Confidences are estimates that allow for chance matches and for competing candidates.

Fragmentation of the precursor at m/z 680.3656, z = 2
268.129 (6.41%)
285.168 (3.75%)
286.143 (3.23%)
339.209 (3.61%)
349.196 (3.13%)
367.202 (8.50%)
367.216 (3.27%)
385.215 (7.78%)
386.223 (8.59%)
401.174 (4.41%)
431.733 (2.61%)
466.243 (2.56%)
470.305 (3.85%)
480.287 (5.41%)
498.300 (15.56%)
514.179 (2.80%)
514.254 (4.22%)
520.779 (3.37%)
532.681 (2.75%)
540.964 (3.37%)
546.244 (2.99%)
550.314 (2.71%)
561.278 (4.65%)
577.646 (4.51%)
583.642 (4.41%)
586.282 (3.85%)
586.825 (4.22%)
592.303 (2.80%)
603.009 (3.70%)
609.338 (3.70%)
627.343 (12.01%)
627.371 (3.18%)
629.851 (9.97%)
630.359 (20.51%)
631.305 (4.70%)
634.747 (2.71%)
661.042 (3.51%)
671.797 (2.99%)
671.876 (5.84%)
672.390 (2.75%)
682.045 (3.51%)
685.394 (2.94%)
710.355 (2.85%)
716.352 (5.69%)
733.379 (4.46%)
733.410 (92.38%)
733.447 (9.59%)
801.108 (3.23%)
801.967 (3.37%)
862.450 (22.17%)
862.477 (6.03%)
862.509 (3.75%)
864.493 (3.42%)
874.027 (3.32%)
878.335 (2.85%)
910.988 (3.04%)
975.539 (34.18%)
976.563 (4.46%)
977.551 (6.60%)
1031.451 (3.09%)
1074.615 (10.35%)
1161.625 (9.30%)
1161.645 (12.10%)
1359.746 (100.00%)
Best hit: TPSVIEPSFGIGR
How sure: 99%
Modified residues: none
Chemical formula: C61H98N16O19
Matched intensity: 63%
Backbone bonds with an ion: 6 of 12
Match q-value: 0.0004
Precursor neutral mass: 1358.717 Da
Peptide ends: one end was not made by the enzyme
Order not fixed by the main ion series: P7-R13
Marked peaks: y7 733.410; y7^2 367.202; y8 862.450; y8^2 431.733; y9 975.539; y10 1074.615; y11 1161.625; y12^2 629.851; b3 286.143; b4 385.215; b5 498.300; b6 627.343; b3-18 268.129; b5-18 480.287; b6-18 609.338; a5 470.305; prec-17^2 671.876; prec 1359.746

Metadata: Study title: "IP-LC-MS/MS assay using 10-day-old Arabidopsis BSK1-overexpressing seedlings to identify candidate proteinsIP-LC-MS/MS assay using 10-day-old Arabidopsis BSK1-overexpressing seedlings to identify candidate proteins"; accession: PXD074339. The material is from Arabidopsis thaliana. Conditions of this sample: material: seedlings; time: 10 days; extract: anti-GFP immunoprecipitation. Proteins were digested with trypsin. Mass spectrometer: timsTOF Pro. Fragmentation method: CID.